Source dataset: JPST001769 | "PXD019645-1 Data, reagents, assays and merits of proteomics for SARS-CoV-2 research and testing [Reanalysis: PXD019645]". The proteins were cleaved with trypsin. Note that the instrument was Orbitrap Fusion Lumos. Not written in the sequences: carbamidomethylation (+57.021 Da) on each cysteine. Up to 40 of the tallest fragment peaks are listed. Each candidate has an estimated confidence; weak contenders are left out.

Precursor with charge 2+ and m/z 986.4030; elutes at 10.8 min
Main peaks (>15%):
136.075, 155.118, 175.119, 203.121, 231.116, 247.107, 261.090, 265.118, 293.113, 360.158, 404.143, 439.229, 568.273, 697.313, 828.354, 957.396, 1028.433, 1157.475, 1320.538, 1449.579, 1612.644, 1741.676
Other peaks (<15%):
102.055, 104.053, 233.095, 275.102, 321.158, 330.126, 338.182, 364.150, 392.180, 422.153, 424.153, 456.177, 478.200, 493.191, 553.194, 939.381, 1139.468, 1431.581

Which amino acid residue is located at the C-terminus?
Arginine, written R.

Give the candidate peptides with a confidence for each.
VMEYEYEAEMEETYR
Conf.: 99%

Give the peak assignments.
- 175.119: y1
- 338.182: y2
- 439.229: y3
- 568.273: y4
- 697.313: y5
- 828.354: y6
- 957.396: y7
- 1028.433: y8
- 1157.475: y9
- 1320.538: y10
- 1449.579: y11
- 1612.644: y12
- 1741.676: y13
- 231.116: b2
- 360.158: b3
- 321.158: y2-17
- 939.381: y7-18
- 1139.468: y9-18
- 1431.581: y11-18
- 203.121: a2
- 233.095: ME-28 internal
- 247.107: TY-18 internal
- 261.090: ME internal
- 265.118: TY internal
- 275.102: EY-18 internal
- 293.113: EY internal
- 330.126: EAE internal
- 364.150: YEA internal
- 404.143: EYE-18 internal
- 422.153: EYE internal
- 424.153: MEY internal
- 456.177: YEY internal
- 493.191: EYEA internal
- 553.194: MEYE internal
- 102.055: imm(E)
- 104.053: imm(M)
- 136.075: imm(Y)

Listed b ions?
b2 and b3.

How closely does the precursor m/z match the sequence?
Compared with the calculated m/z (986.4030), the error amounts to 0.0 ppm.

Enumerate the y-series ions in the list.
y1, y2, y3, y4, y5, y6, y7, y8, y9, y10, y11, y12 and y13.

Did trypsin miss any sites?
None.